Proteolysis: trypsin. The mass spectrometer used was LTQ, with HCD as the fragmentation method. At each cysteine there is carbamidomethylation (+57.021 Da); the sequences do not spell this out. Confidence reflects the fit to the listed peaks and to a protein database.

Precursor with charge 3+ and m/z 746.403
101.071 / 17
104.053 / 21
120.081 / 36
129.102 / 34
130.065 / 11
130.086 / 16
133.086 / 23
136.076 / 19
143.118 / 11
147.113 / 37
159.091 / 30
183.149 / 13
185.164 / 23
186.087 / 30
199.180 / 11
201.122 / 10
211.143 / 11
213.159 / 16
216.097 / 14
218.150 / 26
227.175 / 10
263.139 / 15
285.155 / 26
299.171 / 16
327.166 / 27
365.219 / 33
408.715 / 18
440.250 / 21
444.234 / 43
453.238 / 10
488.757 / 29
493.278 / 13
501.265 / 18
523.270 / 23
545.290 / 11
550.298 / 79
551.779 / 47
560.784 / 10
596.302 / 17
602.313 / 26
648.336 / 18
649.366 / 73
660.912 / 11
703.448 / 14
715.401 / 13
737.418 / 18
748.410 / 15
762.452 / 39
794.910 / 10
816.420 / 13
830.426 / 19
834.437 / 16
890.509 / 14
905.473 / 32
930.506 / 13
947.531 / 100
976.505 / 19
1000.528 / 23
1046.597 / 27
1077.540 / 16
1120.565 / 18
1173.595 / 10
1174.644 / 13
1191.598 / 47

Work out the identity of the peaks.
147.113 y1 | 218.150 y2 | 365.219 y3 | 493.278 y4 | 550.298 y5 | 649.366 y6 | 762.452 y7 | 890.509 y8 | 947.531 y9 | 1046.597 y10 | 1174.644 y12 | 501.265 b5 | 648.336 b6 | 834.437 b8 | 905.473 b9 | 453.238 b9++ | 976.505 b10 | 488.757 b10++ | 1120.565 b12 | 560.784 b12++ | 1191.598 b13 | 596.302 b13++ | 794.910 b17++ | 129.102 y1-H2O | 130.086 y1-NH3 | 201.122 y2-NH3 | 930.506 y9-NH3 | 816.420 b8-H2O | 408.715 b8-H2O++ | 444.234 b9-H2O++ | 523.270 b11-H2O++ | 551.779 b12-H2O++ | 1173.595 b13-H2O | 185.164 internal LV-CO | 186.087 internal GQ | 213.159 internal LV | 216.097 internal ASG | 285.155 internal VGQ | 299.171 internal GQL | 101.071 imm Q | 120.081 imm F

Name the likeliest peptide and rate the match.
KGDTVFVSAASGAVGQLVGQFAK [near certain, 99%]

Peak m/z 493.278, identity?
m/z 493.278 corresponds to y4, i.e. the last 4 residues (QFAK), charge 1+.

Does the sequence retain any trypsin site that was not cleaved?
The enzyme failed to cut after K1, giving a count of 1.